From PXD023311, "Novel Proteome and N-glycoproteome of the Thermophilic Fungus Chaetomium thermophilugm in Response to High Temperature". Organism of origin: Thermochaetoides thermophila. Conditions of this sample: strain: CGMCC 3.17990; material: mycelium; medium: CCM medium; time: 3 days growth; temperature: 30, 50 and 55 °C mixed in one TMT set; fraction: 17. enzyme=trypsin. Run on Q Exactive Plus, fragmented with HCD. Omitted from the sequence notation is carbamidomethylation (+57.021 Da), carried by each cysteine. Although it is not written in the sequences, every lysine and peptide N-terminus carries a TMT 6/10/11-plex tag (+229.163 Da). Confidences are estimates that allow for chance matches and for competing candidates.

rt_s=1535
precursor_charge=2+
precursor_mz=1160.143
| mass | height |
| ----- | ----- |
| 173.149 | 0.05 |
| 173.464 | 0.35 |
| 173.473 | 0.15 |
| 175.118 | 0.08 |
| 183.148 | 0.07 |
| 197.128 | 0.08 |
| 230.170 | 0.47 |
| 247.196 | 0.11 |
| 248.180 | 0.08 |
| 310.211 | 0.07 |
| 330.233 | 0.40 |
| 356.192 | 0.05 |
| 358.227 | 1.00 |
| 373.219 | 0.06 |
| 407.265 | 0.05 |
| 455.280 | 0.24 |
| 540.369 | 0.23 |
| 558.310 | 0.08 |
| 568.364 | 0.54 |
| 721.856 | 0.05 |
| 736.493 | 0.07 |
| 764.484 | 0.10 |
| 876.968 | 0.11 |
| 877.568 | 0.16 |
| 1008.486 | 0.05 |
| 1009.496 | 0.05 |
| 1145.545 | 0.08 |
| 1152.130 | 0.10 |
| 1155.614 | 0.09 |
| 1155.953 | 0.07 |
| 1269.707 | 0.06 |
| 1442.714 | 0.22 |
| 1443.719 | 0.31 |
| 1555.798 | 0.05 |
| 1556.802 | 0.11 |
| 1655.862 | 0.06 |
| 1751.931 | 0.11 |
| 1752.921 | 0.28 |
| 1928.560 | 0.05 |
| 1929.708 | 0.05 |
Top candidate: QPIPVLPTVHYNMGGIPTR
Match confidence: almost certain, 99%
Molecular formula: C103[13C]4H172N27[15N]O27S
Theoretical neutral mass: 2318.2772 Da
Matched intensity: 71%
Cleavages seen: 9 of 18
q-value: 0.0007
Neutral mass: 2318.271 Da
Order not shown by the fragments: P4-V5, P7-V9, Y11-I16, P17-T18
Labelled peaks:
ion	m/z
y1	175.118
int PV	197.128
intact tag	230.170
int IPV	310.211
a1	330.233
y3-17	356.192
b1	358.227
y3	373.219
int PIPV	407.265
b2	455.280
a3	540.369
b3	568.364
y13^2+	721.856
a5	736.493
b5	764.484
b6	877.568
y9	1008.486
y9 isotope	1009.496
y10	1145.545
y13	1442.714
y13 isotope	1443.719
y14	1555.798
y16	1751.931